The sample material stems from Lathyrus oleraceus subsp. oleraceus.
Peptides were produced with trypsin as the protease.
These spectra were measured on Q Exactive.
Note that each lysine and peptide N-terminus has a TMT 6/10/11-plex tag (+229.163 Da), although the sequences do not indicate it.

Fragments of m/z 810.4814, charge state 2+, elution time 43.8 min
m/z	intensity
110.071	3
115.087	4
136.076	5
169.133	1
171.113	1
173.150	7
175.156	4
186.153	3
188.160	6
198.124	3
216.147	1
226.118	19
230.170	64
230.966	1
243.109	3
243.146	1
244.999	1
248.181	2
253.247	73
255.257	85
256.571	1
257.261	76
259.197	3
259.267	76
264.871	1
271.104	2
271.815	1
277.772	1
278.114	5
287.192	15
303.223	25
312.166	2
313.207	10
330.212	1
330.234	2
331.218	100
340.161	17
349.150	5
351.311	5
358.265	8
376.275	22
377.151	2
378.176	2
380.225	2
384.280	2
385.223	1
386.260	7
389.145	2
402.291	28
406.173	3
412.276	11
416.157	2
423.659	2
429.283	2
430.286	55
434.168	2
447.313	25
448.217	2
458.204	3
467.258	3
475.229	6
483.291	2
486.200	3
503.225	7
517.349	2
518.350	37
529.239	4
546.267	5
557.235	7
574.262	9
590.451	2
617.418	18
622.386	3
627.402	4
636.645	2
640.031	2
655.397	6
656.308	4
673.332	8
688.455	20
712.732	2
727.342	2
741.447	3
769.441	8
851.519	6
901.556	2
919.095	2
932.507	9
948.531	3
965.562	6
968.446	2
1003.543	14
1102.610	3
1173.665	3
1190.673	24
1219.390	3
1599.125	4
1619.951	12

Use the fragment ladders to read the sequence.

Given a precursor m/z of 810.4814 and a charge of 2+, the neutral mass equals 1618.948 Da.

y series, C-terminal residue first, counted from water plus a proton (19.018):
y1 376.275: +357.257 = K(+229.16)
y2 447.313: +71.038 = A
y3 518.350: +71.037 = A
y4 617.418: +99.068 = V
y5 688.455: +71.037 = A
y6 851.519: +163.064 = Y
y7 965.562: +114.043 = N
y9 1190.673: +225.111 = a gap that could be P + Q
Step from the last y ion to MH+: 429.28 = a gap that could be L/I + S, or T + V, after taking off the terminal +229.16

b series, N-terminal end first, starting from the mass of a proton (1.007):
b1 331.218: +330.211 = T with the terminal +229.16
b2 430.286: +99.068 = V
b4 655.397: +225.111 = a gap that could be P + Q
b5 769.441: +114.044 = N
b6 932.507: +163.066 = Y
b7 1003.543: +71.036 = A
b8 1102.610: +99.067 = V
Beyond the last b ion, up to the whole peptide (MH+, less water): 499.33 = a gap, not read here

Combined: TV(225.111 Da)NYAVAAK. These steps give only the mass of each gap.

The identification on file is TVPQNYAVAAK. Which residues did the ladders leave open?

PQ weighs 225.111, for the gap of 225.111.
Total: 1618.945 Da calculated, 1618.948 Da from the precursor.

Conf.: 99%
What each peak is: y1 = 376.275, y2 = 447.313, y3 = 518.350, y4 = 617.418, y5 = 688.455, y6 = 851.519, y7 = 965.562, y9 = 1190.673, b1 = 331.218, b2 = 430.286, b4 = 655.397, b5 = 769.441, b6 = 932.507, b7 = 1003.543, b8 = 1102.610, y1-H2O = 358.265, y7-NH3 = 948.531, b2-H2O = 412.276, a1 = 303.223, a2 = 402.291, a4 = 627.402, a5 = 741.447, p = 1619.951, internal PQN = 340.161, internal NYA = 349.150, internal QNY = 406.173, internal NYAV = 448.217, internal PQNY = 503.225, internal PQNYA = 574.262, internal PQNYAV = 673.332, imm(Y) = 136.076, cleaved tag = 230.170